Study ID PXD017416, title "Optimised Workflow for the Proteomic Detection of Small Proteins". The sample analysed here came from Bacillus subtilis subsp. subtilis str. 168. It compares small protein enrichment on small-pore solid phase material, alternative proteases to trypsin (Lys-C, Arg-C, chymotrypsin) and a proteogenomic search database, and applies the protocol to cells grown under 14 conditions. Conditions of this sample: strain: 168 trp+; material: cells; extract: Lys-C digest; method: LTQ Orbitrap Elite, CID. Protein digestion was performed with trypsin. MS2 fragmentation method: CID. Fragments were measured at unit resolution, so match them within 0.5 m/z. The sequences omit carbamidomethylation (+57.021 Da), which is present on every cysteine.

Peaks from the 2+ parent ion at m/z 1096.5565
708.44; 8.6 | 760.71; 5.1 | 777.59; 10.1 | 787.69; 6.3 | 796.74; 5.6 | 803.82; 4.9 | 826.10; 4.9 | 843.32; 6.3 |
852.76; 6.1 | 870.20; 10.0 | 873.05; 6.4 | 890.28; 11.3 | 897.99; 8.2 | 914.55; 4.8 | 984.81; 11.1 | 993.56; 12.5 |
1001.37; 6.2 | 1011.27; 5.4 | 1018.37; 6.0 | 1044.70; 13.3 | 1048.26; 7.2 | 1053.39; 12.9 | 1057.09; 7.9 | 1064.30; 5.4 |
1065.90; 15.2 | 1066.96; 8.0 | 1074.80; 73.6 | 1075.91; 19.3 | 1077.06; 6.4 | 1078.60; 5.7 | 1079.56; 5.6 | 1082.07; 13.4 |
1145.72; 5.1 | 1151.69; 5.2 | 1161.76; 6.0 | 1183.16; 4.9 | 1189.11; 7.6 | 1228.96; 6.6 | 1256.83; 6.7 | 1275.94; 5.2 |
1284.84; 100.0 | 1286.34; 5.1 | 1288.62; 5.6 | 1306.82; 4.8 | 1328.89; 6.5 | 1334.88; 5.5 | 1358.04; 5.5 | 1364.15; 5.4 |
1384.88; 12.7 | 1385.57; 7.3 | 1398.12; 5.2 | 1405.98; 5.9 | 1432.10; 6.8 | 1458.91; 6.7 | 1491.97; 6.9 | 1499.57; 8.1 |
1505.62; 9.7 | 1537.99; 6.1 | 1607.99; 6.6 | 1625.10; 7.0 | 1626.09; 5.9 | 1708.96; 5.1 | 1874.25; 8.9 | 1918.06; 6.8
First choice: (+43.01)-YGNTSAASIPISLVEELEAGK
ID confidence: 30%
Lower-ranked matches: QLNAGSNSAAKNM(+15.99)EKLSSGLR 5%
Fragment assignments under the best match: y(10) = 1074.80, y(12) = 1284.84, y(20)²⁺ = 993.56, b(7) = 708.44, b(18) = 1918.06, y(15)-H2O = 1537.99, y(20)-H2O²⁺ = 984.81, b(8)-H2O = 777.59, b(9)-H2O = 890.28, y(10) M+1 = 1075.91